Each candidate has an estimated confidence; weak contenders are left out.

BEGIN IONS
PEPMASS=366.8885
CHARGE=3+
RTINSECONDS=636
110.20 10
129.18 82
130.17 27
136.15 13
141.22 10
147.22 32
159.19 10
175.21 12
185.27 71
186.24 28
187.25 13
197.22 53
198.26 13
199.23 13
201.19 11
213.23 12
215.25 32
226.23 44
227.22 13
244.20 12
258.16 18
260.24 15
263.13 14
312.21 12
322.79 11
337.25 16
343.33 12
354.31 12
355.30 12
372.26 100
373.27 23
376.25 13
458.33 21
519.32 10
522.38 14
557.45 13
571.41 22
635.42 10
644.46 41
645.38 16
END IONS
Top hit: ELLVSGKPQK
Est. probability: 90%
Monoisotopic mass: 1097.6445 Da | Precursor error: -0.7 ppm | Explained intensity: 40% | Bonds covered: 4 of 9 | Protein: Apolipophorins (LOC408961, A0A7M7SQ18) | Protein positions: 3253-3262 | Observed mass: 1097.644 Da | Residues the ladder does not order: E1-V4, G6-K7, P8-Q9
Annotated peaks: 129.18 (y1-H2O) | 147.22 (y1) | 215.25 (a2) | 322.79 (y6^2+) | 354.31 (y3-H2O) | 372.26 (y3) | 373.27 (y3 13C) | 557.45 (y5) | 644.46 (y6) | 645.38 (y6 13C)

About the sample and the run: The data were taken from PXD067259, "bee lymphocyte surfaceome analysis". Sample source (organism): Apis mellifera. Conditions of this sample: material: hemocytes; extract: cell-surface tryptic shaving peptides. Cleavage enzyme: trypsin. Which instrument and fragmentation? Orbitrap Exploris 240 and HCD. Fragments were measured at unit resolution, so match them within 0.5 m/z.